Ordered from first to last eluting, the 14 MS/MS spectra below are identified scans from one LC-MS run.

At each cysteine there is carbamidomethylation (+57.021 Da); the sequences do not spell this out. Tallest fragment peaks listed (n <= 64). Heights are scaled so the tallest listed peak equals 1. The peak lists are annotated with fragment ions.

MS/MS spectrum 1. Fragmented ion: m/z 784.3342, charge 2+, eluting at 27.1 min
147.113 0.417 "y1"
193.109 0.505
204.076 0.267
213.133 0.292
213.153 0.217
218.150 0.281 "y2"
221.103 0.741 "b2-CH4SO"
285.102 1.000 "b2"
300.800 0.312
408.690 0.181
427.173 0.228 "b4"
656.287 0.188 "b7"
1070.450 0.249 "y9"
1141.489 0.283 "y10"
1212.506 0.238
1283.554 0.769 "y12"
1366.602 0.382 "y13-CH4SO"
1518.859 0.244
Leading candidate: HM[Oxidation]AAASAECQNYAK
Confidence in the match: 0.90
Elemental formula: C63H98N20O23S2; Precursor mass error: -1.1 ppm; Cleavages seen: 6 of 13; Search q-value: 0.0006

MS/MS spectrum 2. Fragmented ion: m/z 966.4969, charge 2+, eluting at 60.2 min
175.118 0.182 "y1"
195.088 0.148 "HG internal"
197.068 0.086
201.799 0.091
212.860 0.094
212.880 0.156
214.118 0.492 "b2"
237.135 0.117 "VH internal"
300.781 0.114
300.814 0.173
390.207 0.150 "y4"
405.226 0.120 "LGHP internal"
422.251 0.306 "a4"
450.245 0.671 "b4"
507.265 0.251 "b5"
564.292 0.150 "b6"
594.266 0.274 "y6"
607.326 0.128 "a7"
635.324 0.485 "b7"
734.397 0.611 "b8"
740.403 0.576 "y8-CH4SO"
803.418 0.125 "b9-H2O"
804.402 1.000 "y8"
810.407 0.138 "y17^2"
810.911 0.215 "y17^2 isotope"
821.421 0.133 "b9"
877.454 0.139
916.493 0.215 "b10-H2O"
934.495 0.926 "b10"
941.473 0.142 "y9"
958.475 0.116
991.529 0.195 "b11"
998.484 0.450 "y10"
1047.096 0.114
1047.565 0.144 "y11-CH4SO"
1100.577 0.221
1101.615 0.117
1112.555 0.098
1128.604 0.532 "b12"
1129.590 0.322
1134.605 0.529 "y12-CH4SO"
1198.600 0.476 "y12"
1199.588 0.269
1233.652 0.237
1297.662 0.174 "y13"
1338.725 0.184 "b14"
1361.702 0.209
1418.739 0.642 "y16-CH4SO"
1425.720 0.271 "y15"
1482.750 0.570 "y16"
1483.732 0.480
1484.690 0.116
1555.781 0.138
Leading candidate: VNVHGGAVSLGHPIGM[Oxidation]SGAR
Confidence in the match: 0.99
Elemental formula: C81H134N28O25S; Precursor mass error: -0.2 ppm; Cleavages seen: 14 of 19; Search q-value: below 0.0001

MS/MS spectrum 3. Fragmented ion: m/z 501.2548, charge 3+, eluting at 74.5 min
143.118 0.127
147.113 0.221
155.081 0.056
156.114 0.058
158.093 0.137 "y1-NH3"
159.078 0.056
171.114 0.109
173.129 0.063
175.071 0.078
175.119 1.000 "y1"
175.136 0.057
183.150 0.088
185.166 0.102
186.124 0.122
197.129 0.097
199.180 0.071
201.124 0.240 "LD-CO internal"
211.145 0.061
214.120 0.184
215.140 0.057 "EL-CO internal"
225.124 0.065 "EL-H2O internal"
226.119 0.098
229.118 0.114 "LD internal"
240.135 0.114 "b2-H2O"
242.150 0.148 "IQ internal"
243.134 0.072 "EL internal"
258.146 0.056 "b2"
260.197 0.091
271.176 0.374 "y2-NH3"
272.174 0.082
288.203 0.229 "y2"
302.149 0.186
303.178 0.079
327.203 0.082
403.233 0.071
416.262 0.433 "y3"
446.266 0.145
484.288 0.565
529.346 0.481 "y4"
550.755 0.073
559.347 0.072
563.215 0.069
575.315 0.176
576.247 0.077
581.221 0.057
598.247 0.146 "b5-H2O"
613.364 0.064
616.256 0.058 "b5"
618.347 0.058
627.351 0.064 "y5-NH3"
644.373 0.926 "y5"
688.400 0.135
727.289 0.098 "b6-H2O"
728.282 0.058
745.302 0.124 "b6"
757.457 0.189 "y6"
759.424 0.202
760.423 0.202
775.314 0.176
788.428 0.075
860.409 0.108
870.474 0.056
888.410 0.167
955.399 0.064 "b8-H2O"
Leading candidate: EKENDELDIQLR
Confidence in the match: 0.99
Elemental formula: C62H104N18O25; Precursor mass error: +0.4 ppm; Cleavages seen: 8 of 11; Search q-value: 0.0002

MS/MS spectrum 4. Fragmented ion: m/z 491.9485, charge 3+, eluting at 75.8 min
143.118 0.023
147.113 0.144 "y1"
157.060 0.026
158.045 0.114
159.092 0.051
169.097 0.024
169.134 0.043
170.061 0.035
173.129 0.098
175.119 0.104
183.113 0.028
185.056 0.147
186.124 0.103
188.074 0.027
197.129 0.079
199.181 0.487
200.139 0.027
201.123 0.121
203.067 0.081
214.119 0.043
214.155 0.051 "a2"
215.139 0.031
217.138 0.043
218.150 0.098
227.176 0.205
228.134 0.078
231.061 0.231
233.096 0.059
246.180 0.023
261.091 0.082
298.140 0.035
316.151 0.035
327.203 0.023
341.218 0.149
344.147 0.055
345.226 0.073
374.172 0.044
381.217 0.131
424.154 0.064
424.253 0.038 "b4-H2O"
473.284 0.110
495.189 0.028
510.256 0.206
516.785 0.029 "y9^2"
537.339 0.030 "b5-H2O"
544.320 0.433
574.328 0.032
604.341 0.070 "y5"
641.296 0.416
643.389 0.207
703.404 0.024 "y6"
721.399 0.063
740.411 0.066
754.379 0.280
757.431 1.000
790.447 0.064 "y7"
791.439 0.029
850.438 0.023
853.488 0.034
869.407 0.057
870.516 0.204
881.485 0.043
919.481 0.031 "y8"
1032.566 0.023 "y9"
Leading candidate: QISILESVNTNKK
Confidence in the match: 0.90
Elemental formula: C63H112N18O22; Precursor mass error: +2.6 ppm; Cleavages seen: 6 of 12; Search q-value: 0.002
Apparently also in the isolation window: ILNVAQGIR (2+, m/z 492.30): 175.12 = y1; 227.18 = b2; 341.22 = b3; 345.23 = y3; 473.28 = y4; 544.32 = y5; 643.39 = y6; 757.43 = y7; 870.52 = y8

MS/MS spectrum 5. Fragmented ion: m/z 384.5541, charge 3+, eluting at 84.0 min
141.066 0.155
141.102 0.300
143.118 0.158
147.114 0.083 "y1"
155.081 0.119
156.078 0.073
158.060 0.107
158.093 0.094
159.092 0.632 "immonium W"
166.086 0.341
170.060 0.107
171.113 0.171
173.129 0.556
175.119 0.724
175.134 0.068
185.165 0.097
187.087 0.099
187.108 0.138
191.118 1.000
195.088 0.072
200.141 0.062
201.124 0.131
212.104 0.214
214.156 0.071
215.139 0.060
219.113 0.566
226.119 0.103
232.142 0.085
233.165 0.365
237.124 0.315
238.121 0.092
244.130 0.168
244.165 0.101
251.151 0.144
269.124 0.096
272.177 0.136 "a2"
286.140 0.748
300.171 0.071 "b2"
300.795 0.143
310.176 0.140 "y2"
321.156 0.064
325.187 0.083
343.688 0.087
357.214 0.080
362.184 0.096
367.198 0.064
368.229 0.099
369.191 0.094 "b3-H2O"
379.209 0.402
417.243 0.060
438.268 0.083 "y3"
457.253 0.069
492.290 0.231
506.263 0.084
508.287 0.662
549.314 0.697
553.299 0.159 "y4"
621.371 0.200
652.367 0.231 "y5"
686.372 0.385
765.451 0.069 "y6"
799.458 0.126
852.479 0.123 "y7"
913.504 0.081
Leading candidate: LWSIVDKYK
Confidence in the match: 0.90
Elemental formula: C56H86N12O14; Precursor mass error: +1.6 ppm; Cleavages seen: 7 of 8; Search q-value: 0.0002

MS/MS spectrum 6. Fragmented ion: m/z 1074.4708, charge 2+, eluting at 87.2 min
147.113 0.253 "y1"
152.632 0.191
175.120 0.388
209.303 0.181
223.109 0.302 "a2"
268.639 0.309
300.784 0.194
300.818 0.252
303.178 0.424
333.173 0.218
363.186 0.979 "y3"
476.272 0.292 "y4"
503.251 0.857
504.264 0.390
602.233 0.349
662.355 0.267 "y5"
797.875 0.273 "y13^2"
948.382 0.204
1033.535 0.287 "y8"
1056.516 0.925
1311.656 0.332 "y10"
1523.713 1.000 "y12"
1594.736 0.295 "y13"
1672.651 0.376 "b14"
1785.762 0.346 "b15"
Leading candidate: YSMGDAPDYDRSQWLSEK
Confidence in the match: 0.90
Elemental formula: C93H134N24O33S; Precursor mass error: +0.2 ppm; Cleavages seen: 8 of 17; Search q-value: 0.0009

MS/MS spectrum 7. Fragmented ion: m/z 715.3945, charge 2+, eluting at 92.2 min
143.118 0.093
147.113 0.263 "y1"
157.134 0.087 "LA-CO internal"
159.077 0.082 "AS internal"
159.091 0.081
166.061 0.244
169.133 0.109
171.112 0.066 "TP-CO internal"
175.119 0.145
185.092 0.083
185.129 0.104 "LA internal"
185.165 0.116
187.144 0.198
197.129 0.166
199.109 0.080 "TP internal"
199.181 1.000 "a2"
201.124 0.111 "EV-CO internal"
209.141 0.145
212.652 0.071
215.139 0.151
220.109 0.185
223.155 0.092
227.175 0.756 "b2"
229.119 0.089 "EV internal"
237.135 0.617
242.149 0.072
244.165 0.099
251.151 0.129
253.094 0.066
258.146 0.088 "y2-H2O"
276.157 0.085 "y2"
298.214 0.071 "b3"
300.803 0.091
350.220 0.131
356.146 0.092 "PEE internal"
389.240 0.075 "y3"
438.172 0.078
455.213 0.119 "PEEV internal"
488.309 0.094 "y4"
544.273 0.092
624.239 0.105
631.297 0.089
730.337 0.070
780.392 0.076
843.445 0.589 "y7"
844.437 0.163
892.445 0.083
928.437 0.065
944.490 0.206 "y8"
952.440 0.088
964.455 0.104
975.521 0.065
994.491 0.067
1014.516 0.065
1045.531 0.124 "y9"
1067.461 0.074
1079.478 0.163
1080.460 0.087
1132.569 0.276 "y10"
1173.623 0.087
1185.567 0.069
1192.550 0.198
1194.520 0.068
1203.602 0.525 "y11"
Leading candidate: LLASTTPEEVLEK
Confidence in the match: 0.99
Elemental formula: C63H108N14O23; Precursor mass error: +2.3 ppm; Cleavages seen: 9 of 12; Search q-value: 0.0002

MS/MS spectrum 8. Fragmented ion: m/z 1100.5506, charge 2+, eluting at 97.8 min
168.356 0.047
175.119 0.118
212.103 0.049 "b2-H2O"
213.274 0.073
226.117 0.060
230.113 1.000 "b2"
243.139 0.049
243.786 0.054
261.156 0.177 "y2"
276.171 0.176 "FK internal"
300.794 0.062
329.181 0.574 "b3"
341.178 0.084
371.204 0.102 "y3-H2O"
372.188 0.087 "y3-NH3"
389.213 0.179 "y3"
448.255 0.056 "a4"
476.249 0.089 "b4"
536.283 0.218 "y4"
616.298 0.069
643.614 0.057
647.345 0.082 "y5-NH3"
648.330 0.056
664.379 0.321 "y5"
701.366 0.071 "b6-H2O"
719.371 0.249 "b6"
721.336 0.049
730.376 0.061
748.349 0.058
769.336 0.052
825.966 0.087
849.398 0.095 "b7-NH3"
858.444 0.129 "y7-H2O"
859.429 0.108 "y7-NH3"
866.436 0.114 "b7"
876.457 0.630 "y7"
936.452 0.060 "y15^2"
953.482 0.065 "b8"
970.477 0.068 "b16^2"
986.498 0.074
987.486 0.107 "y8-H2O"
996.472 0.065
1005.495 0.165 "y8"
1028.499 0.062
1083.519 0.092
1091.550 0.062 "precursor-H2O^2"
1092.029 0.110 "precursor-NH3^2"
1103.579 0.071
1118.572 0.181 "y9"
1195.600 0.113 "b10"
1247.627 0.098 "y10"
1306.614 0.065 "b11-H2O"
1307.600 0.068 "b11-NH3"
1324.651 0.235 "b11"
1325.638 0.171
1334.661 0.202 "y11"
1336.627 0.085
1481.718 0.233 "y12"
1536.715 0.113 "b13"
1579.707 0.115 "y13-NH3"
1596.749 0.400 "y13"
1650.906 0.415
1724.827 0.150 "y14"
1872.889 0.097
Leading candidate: TQVFKDFSELEPDKFQNK
Confidence in the match: 0.99
Elemental formula: C100H150N24O32; Precursor mass error: +0.8 ppm; Cleavages seen: 14 of 17; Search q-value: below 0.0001

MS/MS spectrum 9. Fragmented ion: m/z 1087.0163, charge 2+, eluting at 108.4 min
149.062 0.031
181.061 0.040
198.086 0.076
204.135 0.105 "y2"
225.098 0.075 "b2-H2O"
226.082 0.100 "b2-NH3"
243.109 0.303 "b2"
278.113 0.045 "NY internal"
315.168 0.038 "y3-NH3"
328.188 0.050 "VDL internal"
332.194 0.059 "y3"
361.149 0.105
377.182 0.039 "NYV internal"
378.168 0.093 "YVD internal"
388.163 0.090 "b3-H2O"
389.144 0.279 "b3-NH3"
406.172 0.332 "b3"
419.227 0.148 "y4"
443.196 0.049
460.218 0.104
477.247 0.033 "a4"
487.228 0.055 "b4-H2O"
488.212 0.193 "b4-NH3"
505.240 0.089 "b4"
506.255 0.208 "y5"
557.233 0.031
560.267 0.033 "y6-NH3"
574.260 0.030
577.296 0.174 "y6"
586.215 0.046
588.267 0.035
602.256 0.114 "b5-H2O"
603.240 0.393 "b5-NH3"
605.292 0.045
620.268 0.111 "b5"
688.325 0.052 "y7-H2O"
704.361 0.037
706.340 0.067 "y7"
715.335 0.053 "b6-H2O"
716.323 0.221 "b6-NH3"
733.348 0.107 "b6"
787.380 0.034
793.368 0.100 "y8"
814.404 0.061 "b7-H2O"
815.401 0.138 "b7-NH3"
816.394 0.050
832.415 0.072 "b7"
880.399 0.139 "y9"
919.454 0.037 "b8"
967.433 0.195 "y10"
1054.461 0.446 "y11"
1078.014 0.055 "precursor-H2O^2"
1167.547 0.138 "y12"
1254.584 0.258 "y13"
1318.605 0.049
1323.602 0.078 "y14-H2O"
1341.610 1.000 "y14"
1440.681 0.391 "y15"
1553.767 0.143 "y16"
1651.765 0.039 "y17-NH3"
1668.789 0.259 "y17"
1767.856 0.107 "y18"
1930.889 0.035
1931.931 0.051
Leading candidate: QNYVDLVSSLSSSSEASSQGK
Confidence in the match: 0.99
Elemental formula: C89H145N25O38; Precursor mass error: -0.1 ppm; Cleavages seen: 18 of 20; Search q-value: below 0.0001

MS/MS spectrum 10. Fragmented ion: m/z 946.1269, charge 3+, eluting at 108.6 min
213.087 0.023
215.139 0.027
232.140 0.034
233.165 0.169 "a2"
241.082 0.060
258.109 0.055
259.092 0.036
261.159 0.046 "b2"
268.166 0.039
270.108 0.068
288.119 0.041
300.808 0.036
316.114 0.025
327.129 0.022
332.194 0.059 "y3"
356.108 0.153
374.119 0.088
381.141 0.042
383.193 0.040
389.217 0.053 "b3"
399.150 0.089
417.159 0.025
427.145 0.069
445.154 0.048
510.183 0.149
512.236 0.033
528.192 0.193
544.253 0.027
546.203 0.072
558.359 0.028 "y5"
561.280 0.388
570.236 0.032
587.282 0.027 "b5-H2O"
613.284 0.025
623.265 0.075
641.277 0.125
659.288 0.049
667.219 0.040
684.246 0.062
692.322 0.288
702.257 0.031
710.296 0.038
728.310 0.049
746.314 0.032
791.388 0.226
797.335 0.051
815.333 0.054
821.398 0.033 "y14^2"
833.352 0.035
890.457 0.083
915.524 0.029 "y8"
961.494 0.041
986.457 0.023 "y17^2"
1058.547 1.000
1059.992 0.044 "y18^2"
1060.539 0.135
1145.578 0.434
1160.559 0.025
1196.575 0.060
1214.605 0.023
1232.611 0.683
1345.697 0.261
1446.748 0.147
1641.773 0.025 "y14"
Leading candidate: FIQESIFGLCPHM[Oxidation]TEDNKDLIQGK
Confidence in the match: 0.90
Elemental formula: C124H194N32O40S2; Precursor mass error: +0.6 ppm; Cleavages seen: 8 of 23; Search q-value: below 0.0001
Apparently also in the isolation window: EEDATLSSPAVVMPTMGR (2+, m/z 945.95): 232.14 = y2; 259.09 = b2; 374.12 = b3; 445.15 = b4; 546.20 = b5; 561.28 = y5; 659.29 = b6; 692.32 = y6; 746.31 = b7; 791.39 = y7; 833.35 = b8; 890.46 = y8; 961.49 = y9; 1058.55 = y10; 1145.58 = y11; 1232.61 = y12; 1345.70 = y13; 1446.75 = y14

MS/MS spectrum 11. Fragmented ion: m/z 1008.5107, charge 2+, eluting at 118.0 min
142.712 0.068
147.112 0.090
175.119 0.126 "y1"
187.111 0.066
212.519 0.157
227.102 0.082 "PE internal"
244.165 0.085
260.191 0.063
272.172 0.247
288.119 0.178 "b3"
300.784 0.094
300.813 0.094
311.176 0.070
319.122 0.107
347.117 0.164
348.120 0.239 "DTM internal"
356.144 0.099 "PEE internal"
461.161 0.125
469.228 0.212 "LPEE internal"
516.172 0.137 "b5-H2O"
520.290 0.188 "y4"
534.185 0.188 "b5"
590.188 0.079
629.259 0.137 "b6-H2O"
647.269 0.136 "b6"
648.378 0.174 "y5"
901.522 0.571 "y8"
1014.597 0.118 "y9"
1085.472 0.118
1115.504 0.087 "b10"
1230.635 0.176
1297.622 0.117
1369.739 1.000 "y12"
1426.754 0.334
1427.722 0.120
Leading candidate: ADTMDLPEELPGVKPFTR
Confidence in the match: 0.90
Elemental formula: C89H142N22O29S; Precursor mass error: +1.7 ppm; Cleavages seen: 8 of 17; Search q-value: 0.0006

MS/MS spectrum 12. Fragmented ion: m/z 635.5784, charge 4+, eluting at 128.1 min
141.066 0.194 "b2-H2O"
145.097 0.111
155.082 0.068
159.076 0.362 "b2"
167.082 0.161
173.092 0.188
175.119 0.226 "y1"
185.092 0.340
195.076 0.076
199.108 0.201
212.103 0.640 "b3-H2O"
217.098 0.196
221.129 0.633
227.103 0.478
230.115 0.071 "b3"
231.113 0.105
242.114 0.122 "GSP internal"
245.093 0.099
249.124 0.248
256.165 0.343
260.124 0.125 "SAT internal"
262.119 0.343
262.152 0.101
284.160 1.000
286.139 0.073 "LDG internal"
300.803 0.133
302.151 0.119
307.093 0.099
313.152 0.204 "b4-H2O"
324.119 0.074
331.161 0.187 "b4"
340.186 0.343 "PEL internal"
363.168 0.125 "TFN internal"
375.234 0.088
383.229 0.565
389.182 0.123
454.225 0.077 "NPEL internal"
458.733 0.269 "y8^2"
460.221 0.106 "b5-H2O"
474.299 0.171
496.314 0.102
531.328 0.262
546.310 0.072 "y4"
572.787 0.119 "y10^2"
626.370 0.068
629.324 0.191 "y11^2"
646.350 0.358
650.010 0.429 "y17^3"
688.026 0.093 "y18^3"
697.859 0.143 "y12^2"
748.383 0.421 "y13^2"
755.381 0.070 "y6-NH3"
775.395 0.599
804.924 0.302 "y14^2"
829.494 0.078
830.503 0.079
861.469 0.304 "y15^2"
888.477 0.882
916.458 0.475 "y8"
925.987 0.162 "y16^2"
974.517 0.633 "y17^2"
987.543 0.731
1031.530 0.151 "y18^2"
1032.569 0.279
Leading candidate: ASATFNPELITHILDGSPENTRR
Confidence in the match: 0.99
Elemental formula: C109H175N33O37; Precursor mass error: +0.7 ppm; Cleavages seen: 15 of 22; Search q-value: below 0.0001

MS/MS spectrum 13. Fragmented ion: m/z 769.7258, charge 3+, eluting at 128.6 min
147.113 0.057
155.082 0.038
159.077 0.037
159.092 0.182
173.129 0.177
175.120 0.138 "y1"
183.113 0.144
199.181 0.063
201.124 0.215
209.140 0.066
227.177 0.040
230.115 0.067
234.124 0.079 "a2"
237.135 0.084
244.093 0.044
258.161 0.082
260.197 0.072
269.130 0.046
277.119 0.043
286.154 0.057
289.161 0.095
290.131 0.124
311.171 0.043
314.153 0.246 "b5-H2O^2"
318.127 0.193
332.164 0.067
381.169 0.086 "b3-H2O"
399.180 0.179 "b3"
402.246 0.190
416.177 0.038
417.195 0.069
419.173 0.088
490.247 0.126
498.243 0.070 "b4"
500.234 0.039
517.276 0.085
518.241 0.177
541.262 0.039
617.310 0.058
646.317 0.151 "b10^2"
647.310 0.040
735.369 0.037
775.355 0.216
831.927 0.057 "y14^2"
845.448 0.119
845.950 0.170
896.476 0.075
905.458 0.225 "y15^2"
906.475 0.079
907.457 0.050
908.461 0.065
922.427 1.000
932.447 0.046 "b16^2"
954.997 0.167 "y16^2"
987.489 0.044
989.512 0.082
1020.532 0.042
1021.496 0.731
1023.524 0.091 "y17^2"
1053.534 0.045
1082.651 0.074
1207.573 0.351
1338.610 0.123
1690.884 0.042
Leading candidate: NFHVFYQLLEGGEEEALRR
Confidence in the match: 0.90
Elemental formula: C104H155N29O31; Precursor mass error: +4.8 ppm; Cleavages seen: 7 of 18; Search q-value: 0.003
Apparently also in the isolation window: VTMWVFEEDIGGR (2+, m/z 769.87): 201.12 = b2; 289.16 = y3; 332.16 = b3; 402.25 = y4; 517.28 = y5; 518.24 = b4; 617.31 = b5; 775.36 = y7; 922.43 = y8; 1021.50 = y9; 1207.57 = y10; 1338.61 = y11

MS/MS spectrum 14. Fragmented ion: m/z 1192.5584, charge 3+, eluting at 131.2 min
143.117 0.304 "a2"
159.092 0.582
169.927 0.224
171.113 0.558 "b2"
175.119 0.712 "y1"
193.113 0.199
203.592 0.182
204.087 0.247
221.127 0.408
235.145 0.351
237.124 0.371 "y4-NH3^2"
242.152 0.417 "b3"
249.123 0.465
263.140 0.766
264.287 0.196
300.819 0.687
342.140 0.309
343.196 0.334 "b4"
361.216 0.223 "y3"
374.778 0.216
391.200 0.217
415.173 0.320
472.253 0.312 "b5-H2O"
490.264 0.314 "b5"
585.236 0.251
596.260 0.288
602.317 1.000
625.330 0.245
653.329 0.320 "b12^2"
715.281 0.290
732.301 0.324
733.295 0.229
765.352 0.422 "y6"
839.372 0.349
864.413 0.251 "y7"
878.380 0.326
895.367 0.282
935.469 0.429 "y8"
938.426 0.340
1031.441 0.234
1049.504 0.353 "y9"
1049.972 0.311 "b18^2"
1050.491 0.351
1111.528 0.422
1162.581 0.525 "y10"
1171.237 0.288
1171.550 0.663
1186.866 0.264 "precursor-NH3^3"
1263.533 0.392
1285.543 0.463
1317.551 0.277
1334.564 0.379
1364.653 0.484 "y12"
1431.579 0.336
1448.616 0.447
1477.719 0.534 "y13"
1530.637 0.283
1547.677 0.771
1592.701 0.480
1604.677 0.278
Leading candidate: GLATFCLDKDALRDEYDDLSDLNAVQM[Oxidation]ESVR
Confidence in the match: 0.90
Elemental formula: C150H239N41O56S2; Precursor mass error: -0.6 ppm; Cleavages seen: 14 of 30; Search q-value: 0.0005
Apparently also in the isolation window: VYINYYDM[Oxidation]NAANVGWNGSTFA (2+, m/z 1193.53): 263.14 = b2; 839.37 = y8; 1263.53 = b10; 1334.56 = b11; 1448.62 = b12; 1547.68 = b13

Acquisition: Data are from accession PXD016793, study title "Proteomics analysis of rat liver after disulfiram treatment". Organism of origin: Rattus norvegicus. Peptides were generated by digestion with trypsin. Recorded with HCD fragmentation (instrument: Q Exactive).